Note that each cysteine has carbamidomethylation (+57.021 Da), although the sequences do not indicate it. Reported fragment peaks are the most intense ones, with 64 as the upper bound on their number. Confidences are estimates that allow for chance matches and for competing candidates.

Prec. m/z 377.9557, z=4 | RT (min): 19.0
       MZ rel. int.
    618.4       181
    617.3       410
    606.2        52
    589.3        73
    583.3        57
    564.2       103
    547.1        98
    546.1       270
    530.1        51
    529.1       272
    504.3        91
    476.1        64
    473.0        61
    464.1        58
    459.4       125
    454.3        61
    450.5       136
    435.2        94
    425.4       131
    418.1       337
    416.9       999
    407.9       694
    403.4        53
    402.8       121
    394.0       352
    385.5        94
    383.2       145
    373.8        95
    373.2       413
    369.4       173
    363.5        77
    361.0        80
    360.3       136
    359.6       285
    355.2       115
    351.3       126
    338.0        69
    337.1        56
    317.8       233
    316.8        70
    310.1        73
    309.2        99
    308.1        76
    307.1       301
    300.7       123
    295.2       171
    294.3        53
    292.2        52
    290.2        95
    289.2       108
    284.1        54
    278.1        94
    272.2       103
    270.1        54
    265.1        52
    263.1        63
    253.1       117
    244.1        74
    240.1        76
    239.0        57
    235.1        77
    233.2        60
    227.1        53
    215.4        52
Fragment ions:
y2 +CK	307.1
y3 +Q	435.2
y4 +E	564.2
b2 +IL	227.1
b3 +R	383.2
b5 +PH	617.3
b5^2	309.2
b6^2 +Q	373.2
b7^2 +S	416.9
b7-H2O^2	407.9
a3	355.2
b5 isotope	618.4
Interpretation: ILRPHQSIEQCK [0.99]
Chemical formula: C64H109N21O19S; Monoisotopic mass: 1507.7929 Da; Explained intensity: 39%; Species: Bacillus subtilis; Measured neutral mass: 1507.794 Da

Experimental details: The origin of the sample is Bacillus subtilis subsp. subtilis NCIB 3610 = ATCC 6051 = DSM 10. The sample: strain: NCIB 3610; material: pellicle biofilm cells; time: 32 h. The enzyme used for digestion was trypsin. Tandem mass spectra were obtained by HCD. The fragment scans are low resolution (about ±0.5 m/z).